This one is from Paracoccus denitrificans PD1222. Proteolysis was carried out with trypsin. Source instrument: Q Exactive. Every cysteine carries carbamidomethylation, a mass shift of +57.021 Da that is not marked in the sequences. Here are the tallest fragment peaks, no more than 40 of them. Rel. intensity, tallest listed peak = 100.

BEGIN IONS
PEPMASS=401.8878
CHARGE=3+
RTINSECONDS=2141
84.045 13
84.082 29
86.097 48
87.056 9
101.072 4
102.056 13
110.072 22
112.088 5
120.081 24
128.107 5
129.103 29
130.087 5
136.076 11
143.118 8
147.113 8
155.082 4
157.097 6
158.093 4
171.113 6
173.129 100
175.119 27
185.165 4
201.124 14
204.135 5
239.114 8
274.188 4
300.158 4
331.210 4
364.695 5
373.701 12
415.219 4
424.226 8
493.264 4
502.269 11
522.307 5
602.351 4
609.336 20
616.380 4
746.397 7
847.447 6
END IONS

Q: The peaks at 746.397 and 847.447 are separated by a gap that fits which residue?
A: Here the gap is 101.050, a match for threonine (T) with its residue mass of 101.048.

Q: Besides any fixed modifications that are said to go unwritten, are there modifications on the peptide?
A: Modifications to report: none.

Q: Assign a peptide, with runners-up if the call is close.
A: SLGVTHSTVFR
How sure: 99%

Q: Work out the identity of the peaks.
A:
a2: 173.129
imm. L/I: 86.097
GV-CO internal: 129.103
y1: 175.119
imm. F: 120.081
imm. H: 110.072
y5: 609.336
b2: 201.124
y6^2: 373.701
y9^2: 502.269
y7^2: 424.226
LG-CO internal: 143.118
TH internal: 239.114
y6: 746.397
GV internal: 157.097
LG internal: 171.113
y7: 847.447
y4: 522.307
imm. R-NH3: 112.088
y6-H2O^2: 364.695
y7-H2O^2: 415.219
y1-NH3: 158.093
y9-H2O^2: 493.264

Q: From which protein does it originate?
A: Transcriptional regulator, LysR family (Pden_3293, A1B777), residues 29 to 39.

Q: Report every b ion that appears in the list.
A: b2.

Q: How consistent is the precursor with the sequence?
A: Expected m/z 401.8875; deviation +0.7 ppm.

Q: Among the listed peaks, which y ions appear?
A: y1, y4, y5, y6, y7 and y9.